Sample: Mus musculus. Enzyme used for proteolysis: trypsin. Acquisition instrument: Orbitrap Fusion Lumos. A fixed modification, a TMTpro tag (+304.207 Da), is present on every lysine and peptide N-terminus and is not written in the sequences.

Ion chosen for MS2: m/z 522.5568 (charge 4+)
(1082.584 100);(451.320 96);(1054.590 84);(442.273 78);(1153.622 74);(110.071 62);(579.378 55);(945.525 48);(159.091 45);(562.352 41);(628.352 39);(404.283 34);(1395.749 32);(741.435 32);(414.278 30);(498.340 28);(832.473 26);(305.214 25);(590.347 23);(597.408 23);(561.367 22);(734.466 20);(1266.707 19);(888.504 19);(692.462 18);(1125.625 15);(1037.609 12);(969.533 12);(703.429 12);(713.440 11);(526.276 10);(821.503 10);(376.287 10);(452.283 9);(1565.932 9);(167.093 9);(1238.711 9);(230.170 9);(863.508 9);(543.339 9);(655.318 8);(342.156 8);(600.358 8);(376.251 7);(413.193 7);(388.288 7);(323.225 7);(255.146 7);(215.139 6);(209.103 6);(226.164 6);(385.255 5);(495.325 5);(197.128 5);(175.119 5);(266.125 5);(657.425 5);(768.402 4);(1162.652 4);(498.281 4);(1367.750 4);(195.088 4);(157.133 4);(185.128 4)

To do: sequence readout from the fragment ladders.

Charge 4+ and m/z 522.5568 put the neutral mass of the precursor at 2086.198 Da.

y ions in order from the C-terminus, measured from water plus a proton (19.018):
y1 451.320: +432.302 = K(+304.21)
y2 579.378: +128.058 = Q
y3 692.462: +113.084 = L/I
y4 821.503: +129.041 = E
Interval from the last y ion to the full peptide (MH+): 1265.70 = residues not identified by this step

b ions read from the N-terminal end; the starting point is a proton (1.007):
b1 442.273: +441.266 = H with the terminal +304.21
b2 628.352: +186.079 = W
b3 741.435: +113.083 = L/I
b4 888.504: +147.069 = F
b5 945.525: +57.021 = G
b6 1082.584: +137.059 = H
b7 1153.622: +71.038 = A
b8 1266.707: +113.085 = L/I
b9 1395.749: +129.042 = E
Spacing between the final b ion and MH+ minus water: 673.45 = residues not identified by this step

With a calculated mass of 2086.197 Da, HWLFGHALEIQK is the matched peptide. The steps do not tell L from I, so the letters chosen there are not shown by the ladders.

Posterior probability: 99%
What each peak is:
110.071 imm. H
157.133 int(AL-CO)
159.091 imm. W
167.093 int(GH-CO)
185.128 int(AL)
195.088 int(GH)
209.103 int(HA)
226.164 y1(2+)
266.125 int(GHA)
305.214 intact tag
342.156 int(FGH)
413.193 int(FGHA)
414.278 a1
442.273 b1
451.320 y1
561.367 y2-H2O
562.352 y2-NH3
579.378 y2
600.358 y8(2+)
628.352 b2
692.462 y3
713.440 a3
741.435 b3
821.503 y4
888.504 b4
945.525 b5
1054.590 a6
1082.584 b6
1125.625 a7
1153.622 b7
1238.711 a8
1266.707 b8
1367.750 a9
1395.749 b9